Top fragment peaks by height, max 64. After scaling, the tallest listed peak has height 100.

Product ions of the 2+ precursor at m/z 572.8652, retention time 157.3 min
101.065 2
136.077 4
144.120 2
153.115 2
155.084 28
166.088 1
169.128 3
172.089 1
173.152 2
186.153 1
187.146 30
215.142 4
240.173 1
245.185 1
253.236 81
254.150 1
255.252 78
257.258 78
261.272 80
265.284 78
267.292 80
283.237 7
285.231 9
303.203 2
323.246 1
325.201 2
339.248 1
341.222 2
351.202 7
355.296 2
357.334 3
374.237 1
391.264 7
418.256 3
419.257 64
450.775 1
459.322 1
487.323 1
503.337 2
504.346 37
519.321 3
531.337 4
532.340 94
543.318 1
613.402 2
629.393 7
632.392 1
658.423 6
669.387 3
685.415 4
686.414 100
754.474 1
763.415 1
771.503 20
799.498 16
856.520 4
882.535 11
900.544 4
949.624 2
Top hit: (+304.21)-NIPGITLL (98%)
Modifications: a TMTpro tag on the N-terminus
Precursor error: -2.6 ppm
Share of listed intensity explained: 37%
Bonds covered: 6 of 7
Observed mass: 1143.716 Da
Specificity: one end was not made by the enzyme
Order not shown by the fragments: none
Labelled peaks:
y2 +LL: 245.19
b1 +(+304.21)-N: 419.26
b2 +I: 532.34
b3 +P: 629.39
b4 +G: 686.41
b5 +I: 799.50
b6 +T: 900.54
b4-NH3: 669.39
b6-H2O: 882.54
a1: 391.26
a2: 504.35
a4: 658.42
a5: 771.50

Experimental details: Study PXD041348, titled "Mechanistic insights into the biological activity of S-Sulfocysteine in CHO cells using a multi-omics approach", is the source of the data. Source organism: Cricetulus griseus. Experimental condition: run type: fraction series; strain: CHO-K1 GS; material: cells; extract: tryptic peptides, high pH reversed-phase fraction; fraction: fraction 3. Digested with trypsin. Source instrument: timsTOF Pro.